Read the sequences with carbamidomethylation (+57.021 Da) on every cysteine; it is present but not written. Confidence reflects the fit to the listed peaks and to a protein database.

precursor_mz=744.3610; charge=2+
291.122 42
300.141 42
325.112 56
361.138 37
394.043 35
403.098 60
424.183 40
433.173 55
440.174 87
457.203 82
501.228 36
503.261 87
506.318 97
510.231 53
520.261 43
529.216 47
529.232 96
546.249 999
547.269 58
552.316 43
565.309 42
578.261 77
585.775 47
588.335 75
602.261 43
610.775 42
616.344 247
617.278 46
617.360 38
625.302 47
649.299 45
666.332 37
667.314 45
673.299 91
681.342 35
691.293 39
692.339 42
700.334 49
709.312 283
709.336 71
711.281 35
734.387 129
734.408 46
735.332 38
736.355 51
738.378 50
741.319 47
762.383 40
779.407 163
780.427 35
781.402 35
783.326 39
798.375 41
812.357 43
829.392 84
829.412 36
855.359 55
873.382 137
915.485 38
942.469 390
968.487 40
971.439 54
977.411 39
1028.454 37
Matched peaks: 546.249 -> y6; 709.312 -> y7; 971.439 -> y9; 1028.454 -> y10; 616.344 -> b6; 779.407 -> b7; 942.469 -> b8; 361.138 -> y4-NH3; 691.293 -> y7-H2O; 855.359 -> y8-NH3; 762.383 -> b7-NH3; 424.183 -> internal-YYP; 457.203 -> internal-PASSN
Rank 1: LAQFGVYYPASSNA
Assignment confidence: fairly confident, 90%
Lower-ranked matches: -
Mods: none
Formula: C69H98N16O21
Theoretical neutral mass: 1486.7092 Da
Cleavages seen: 5 of 13
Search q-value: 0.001
Taxon: Pichia kluyveri
Neutral mass: 1486.707 Da
Order taken from the database: L1-F4, P9-A14

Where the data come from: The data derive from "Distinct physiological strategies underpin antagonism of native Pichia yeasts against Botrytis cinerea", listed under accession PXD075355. The study's record names Pichia kudriavzevii and Pichia kluyveri. Sample details: material: cells from culture; treatment: mono-culture. Digested with trypsin. Which instrument? timsTOF Pro.